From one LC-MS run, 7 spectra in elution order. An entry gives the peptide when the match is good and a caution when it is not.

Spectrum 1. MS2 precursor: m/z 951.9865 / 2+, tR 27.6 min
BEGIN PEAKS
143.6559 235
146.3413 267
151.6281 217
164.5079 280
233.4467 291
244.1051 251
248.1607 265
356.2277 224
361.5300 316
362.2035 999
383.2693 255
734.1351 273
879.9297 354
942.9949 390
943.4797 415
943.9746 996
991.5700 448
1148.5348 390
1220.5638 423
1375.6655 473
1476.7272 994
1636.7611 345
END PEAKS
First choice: KNIATGVAHVNSSFN[Deamidated]NTK
ID confidence: 80%
Other possibilities: KNIATGVAHVN[Deamidated]SSFNNTK [5%]
Too few site-determining ions to place the modification firmly.
Protein: Small ribosomal subunit protein uS11 (rpsK, A1B051)
Fragment ions (first sequence): y3 = 362.2035, y13 = 1375.6655, b10 = 991.5700, prec-NH3 2+ = 943.4797, y10 = 1148.5348, y2 = 248.1607, b3 = 356.2277

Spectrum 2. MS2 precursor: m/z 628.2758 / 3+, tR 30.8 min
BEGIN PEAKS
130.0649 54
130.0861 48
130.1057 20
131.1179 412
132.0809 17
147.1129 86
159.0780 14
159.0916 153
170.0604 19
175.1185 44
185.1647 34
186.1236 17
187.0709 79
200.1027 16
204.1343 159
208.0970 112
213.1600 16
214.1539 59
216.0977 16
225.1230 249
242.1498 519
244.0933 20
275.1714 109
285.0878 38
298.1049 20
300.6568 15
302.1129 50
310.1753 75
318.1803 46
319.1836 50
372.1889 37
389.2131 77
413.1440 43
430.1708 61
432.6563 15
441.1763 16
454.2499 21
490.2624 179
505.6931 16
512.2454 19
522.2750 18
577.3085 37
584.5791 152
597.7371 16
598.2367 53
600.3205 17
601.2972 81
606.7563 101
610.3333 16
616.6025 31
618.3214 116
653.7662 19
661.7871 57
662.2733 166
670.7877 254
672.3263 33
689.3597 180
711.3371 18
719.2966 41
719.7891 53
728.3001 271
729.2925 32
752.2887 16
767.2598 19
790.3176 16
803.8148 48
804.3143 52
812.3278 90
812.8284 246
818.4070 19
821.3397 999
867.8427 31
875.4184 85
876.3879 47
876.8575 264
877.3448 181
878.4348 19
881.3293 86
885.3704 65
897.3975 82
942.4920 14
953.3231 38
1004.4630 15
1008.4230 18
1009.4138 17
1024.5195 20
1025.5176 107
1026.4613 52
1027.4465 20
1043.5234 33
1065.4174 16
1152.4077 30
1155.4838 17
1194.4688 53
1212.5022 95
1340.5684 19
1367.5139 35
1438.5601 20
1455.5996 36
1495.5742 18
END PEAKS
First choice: LQWDQGEEGEAQTNAGK with a sodium ion in place of a proton (+21.982 Da); the site is not settled
ID confidence: 90%
Protein: Outer membrane porin (Pden_2763, A1B5Q3)
Fragment ions: y15 2+ = 821.3397, b2 = 242.1498, y14 2+ = 728.3001, y16-NH3 2+ = 876.8575, y13 2+ = 670.7877, b2-NH3 = 225.1230, y15-NH3 2+ = 812.8284, y7 = 689.3597, y5 = 490.2624, y13-NH3 2+ = 662.2733, y2 = 204.1343, imm(W) = 159.0916, y6 = 618.3214, y3 = 275.1714, y12 2+ = 606.7563, y12 = 1212.5022, y15-H2O 2+ = 812.3278, y1 = 147.1129, y9 = 875.4184, y6-NH3 = 601.2972, internal-GE = 187.0709, y4 = 389.2131, y16 2+ = 885.3704, internal-QWD = 430.1708, a2 = 214.1539, y13-H2O 2+ = 661.7871, b10 = 1194.4688, y14-NH3 2+ = 719.7891, internal-WD = 302.1129, y1-NH3 = 130.0861, y14-H2O 2+ = 719.2966, y4-NH3 = 372.1889, y14 = 1455.5996, y7-NH3 = 672.3263, internal-DQ = 244.0933, y14-NH3 = 1438.5601, y13 = 1340.5684, y8 = 818.4070, y10-NH3 = 1009.4138, y11 = 1155.4838, y2-H2O = 186.1236, internal-AQ = 200.1027, b9 = 1065.4174, internal-TN = 216.0977, y6-H2O 2+ = 300.6568, internal-GE-CO = 159.0780

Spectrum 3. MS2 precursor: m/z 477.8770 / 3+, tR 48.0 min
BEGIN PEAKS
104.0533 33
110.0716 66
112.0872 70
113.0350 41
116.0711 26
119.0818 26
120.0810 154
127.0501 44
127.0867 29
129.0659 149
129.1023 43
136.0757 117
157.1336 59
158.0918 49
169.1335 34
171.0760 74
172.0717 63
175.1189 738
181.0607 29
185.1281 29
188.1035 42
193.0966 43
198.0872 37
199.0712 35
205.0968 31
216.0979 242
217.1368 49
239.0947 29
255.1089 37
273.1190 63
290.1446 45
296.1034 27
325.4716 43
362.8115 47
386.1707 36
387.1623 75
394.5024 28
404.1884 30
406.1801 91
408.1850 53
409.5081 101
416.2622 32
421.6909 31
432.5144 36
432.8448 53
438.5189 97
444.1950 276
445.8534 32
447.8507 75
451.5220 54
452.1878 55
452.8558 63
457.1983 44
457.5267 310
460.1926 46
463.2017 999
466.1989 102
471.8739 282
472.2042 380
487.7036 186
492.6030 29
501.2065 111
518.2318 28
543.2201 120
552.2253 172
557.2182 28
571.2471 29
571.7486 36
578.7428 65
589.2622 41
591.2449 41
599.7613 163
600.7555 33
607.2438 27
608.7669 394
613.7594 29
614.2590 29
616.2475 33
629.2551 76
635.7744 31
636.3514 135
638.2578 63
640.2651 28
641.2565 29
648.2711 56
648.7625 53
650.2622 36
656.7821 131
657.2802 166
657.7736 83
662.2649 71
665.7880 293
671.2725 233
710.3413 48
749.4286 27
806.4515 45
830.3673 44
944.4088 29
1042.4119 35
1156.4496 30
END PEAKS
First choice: unidentified

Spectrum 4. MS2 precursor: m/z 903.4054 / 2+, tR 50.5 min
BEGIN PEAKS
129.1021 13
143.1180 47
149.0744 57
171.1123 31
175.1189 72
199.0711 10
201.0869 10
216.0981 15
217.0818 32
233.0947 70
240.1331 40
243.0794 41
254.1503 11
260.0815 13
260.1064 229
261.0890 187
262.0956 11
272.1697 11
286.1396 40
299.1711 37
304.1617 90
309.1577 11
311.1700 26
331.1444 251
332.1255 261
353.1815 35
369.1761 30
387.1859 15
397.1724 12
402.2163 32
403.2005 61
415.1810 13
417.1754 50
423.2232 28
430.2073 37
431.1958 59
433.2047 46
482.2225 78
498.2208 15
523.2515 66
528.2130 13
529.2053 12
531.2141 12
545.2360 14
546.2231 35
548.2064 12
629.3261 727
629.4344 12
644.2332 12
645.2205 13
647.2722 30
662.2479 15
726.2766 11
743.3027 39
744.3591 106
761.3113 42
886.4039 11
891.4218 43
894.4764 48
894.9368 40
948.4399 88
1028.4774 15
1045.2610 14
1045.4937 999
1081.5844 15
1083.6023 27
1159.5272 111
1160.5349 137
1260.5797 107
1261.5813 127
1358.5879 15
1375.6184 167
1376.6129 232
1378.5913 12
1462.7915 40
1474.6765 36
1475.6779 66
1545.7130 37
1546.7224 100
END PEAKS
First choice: MQAVDTN[Deamidated]PGFDPVEER
ID confidence: 65%
Other possibilities: MQ[Deamidated]AVDTNPGFDPVEER [30%]
Too few site-determining ions to place the modification firmly.
Protein: Uracil-xanthine permease (Pden_3917, A1B8Y9)
Fragment ions (first sequence): y9 = 1045.4937, y5 = 629.3261, b3 = 331.1444, y12 = 1376.6129, b2 = 260.1064, y10 = 1160.5349, y11 = 1261.5813, y6 = 744.3591, y14 = 1546.7224, y2 = 304.1617, y8 = 948.4399, y1 = 175.1189, y9 2+ = 523.2515, y13 = 1475.6779, internal-N[Deamidated]PGF = 417.1754, internal-AV-CO = 143.1180, y3 = 433.2047, y7 = 891.4218, b7 = 761.3113, b2-NH3 = 243.0794, internal-AVD = 286.1396, b7-H2O = 743.3027, b4 = 430.2073, internal-QAV = 299.1711, internal-DT = 217.0818, a4 = 402.2163, internal-AV = 171.1123, y9-NH3 = 1028.4774, y12-H2O = 1358.5879, internal-AVDT = 387.1859, b5 = 545.2360, b5-NH3 = 528.2130, internal-DT-H2O = 199.0711

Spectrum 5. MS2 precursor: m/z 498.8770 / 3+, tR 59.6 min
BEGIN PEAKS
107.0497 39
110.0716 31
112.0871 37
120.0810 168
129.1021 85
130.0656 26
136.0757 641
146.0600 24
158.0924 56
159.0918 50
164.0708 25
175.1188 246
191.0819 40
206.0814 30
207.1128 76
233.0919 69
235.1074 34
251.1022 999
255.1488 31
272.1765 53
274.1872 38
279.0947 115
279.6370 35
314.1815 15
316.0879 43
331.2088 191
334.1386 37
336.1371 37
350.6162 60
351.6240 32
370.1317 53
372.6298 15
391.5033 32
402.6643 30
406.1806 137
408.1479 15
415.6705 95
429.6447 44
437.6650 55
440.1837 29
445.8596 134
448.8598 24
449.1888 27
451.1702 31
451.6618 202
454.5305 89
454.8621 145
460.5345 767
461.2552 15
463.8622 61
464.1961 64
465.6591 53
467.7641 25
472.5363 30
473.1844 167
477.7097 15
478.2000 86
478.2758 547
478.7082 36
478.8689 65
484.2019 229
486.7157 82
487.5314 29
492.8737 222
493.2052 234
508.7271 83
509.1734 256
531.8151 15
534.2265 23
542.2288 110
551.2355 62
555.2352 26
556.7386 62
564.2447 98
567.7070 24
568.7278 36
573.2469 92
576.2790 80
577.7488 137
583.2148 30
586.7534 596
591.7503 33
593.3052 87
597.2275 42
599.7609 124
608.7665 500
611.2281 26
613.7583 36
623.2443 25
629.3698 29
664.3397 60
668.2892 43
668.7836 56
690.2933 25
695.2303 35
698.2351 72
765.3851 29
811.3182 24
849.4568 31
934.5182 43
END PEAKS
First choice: DYAENVTADFGVR with a calcium ion in place of two protons (+37.947 Da); the site is not settled
ID confidence: 90%
Protein: Outer membrane porin (Pden_2763, A1B5Q3)
Fragment ions: a2 = 251.1022, y12 3+ = 460.5345, imm(Y) = 136.0757, y4 = 478.2758, y11 2+ = 608.7665, y1 = 175.1188, prec-NH3 3+ = 493.2052, prec-H2O 3+ = 492.8737, y3 = 331.2088, imm(F) = 120.0810, y11 3+ = 406.1806, y11-H2O 2+ = 599.7609, b2 = 279.0947, y10-H2O 2+ = 564.2447, y10 2+ = 573.2469, y5 = 593.3052, y5-NH3 = 576.2790, internal-YA-CO = 207.1128, y6 = 664.3397, y1-NH3 = 158.0924, y2 = 274.1872, imm(R-NH3) = 112.0871, internal-ADF = 334.1386, internal-YA = 235.1074, y7 = 765.3851, y12 2+ = 690.2933, y3-NH3 = 314.1815, y4-NH3 = 461.2552

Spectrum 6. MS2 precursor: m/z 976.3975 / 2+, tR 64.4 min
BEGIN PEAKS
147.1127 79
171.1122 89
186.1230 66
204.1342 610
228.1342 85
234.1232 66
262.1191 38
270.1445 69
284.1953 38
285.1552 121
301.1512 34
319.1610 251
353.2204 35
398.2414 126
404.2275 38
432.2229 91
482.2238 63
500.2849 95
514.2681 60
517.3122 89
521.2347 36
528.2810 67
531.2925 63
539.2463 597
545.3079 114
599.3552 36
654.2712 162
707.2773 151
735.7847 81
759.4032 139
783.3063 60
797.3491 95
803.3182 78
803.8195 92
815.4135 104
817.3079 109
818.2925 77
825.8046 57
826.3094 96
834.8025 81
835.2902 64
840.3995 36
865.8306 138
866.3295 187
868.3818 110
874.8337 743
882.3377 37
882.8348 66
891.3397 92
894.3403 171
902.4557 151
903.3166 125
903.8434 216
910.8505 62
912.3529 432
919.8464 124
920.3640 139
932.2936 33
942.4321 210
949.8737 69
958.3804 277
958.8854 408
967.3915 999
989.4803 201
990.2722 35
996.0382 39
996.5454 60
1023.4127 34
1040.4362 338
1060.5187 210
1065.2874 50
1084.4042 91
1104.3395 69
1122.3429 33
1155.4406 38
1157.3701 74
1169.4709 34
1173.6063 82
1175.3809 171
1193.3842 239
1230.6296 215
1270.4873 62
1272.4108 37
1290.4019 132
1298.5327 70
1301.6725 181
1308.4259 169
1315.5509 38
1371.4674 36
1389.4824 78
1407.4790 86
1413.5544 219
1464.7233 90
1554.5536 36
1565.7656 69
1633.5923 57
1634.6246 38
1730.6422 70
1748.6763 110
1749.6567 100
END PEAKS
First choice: IGLNFVDAGDEEDGYDGK, carrying a calcium ion in place of two protons (+37.947 Da) at an undetermined site
ID confidence: 90%
Protein: Outer membrane porin (Pden_2763, A1B5Q3)
Fragment ions: prec-H2O 2+ = 967.3915, y2 = 204.1342, y5 = 539.2463, y8 = 912.3529, b10 = 1040.4362, y3 = 319.1610, b13 = 1413.5544, y8-H2O = 894.3403, y12 = 1308.4259, y6 = 654.2712, y12-H2O = 1290.4019, b4 = 398.2414, y17 2+ = 919.8464, internal-GLN = 285.1552, b5 = 545.3079, b8 = 868.3818, b16 = 1748.6763, y15-H2O 2+ isotope = 826.3094, b7 = 797.3491, y16 2+ = 891.3397, y10 = 1084.4042, internal-GLNF = 432.2229, a5 = 517.3122, b2 = 171.1122, y13 = 1407.4790, internal-LN = 228.1342, y15 2+ = 834.8025, y1 = 147.1127, y13-H2O = 1389.4824, b16-H2O = 1730.6422, b12 = 1298.5327, b5-NH3 = 528.2810, internal-NF-CO = 234.1232, y2-H2O = 186.1230, y16-NH3 2+ = 882.8348, y4 = 482.2238, y17-H2O 2+ = 910.8505, y7 = 783.3063, y15-H2O 2+ = 825.8046, internal-NF = 262.1191, y11 = 1155.4406, b3 = 284.1953, y16-H2O 2+ = 882.3377, y14 = 1554.5536, y5-H2O = 521.2347, b11 = 1169.4709, b10-NH3 = 1023.4127, y3-H2O = 301.1512

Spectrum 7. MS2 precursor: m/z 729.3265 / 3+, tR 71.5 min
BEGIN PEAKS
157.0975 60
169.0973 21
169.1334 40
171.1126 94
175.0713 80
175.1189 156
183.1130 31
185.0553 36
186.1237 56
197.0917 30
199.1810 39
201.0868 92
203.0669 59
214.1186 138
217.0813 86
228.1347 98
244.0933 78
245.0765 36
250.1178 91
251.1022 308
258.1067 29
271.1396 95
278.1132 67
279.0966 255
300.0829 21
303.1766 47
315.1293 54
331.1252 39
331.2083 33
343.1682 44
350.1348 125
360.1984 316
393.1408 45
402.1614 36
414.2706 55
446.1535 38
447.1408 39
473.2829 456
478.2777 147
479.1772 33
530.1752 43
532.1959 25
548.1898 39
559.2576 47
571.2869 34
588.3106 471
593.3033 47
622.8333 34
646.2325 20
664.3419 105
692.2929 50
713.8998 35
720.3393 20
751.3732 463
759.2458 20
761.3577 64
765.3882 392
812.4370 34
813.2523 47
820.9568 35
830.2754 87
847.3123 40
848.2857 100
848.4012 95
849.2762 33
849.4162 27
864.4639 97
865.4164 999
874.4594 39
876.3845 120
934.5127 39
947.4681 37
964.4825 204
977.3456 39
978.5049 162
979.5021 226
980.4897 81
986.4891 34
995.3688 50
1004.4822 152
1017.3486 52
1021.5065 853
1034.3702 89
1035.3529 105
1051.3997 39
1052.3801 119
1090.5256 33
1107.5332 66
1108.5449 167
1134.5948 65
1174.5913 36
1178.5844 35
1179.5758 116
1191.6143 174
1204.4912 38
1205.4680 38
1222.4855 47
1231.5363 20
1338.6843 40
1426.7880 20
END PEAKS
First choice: DSN[Deamidated]ETDNAFGIGVNYDLGGAR
ID confidence: 90%
Other possibilities: DSNETDN[Deamidated]AFGIGVNYDLGGAR [5%]
Too few site-determining ions to place the modification firmly.
Explained intensity: 69%
Bonds covered: 15 of 20
Protein: Outer membrane porin (Pden_2763, A1B5Q3)
Fragment ions (first sequence): y8 = 865.4164, y10 = 1021.5065, y6 = 588.3106, y7 = 751.3732, y5 = 473.2829, y4 = 360.1984, internal-YD-CO = 251.1022, internal-YD = 279.0966, y9 = 964.4825, y12 = 1191.6143, y1 = 175.1189, y10-NH3 = 1004.4822, internal-VN = 214.1186, b10 = 1052.3801, b10-NH3 = 1035.3529, b8 = 848.2857, internal-GIG = 228.1347, y8-NH3 = 848.4012, internal-GVN = 271.1396, internal-GI = 171.1126, internal-NY-CO = 250.1178, b10-H2O = 1034.3702, b8-H2O = 830.2754, internal-TD = 217.0813, a2 = 175.0713, internal-NY = 278.1132, y11 = 1134.5948, internal-GV = 157.0975, b2 = 203.0669, internal-VN-CO = 186.1237, b9 = 995.3688, b12 = 1222.4855, y3 = 303.1766, internal-NYD = 393.1408, y4-NH3 = 343.1682, b5-H2O = 530.1752, y13 = 1338.6843, b9-H2O = 977.3456, b5 = 548.1898, b4 = 447.1408, internal-TDN = 331.1252, b12-H2O = 1204.4912, b12-NH3 = 1205.4680, y9-NH3 = 947.4681, b2-H2O = 185.0553, y12-NH3 = 1174.5913, internal-N[Deamidated]E = 245.0765, internal-TDNA = 402.1614, y6-NH3 = 571.2869, b3-H2O = 300.0829, b7-H2O = 759.2458

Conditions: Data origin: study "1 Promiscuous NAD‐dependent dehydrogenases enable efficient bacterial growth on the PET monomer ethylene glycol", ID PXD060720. Organism(s): Paracoccus denitrificans SD1. The proteins underwent trypsin digestion. The instrument was Orbitrap Exploris 480, and the fragmentation method was HCD.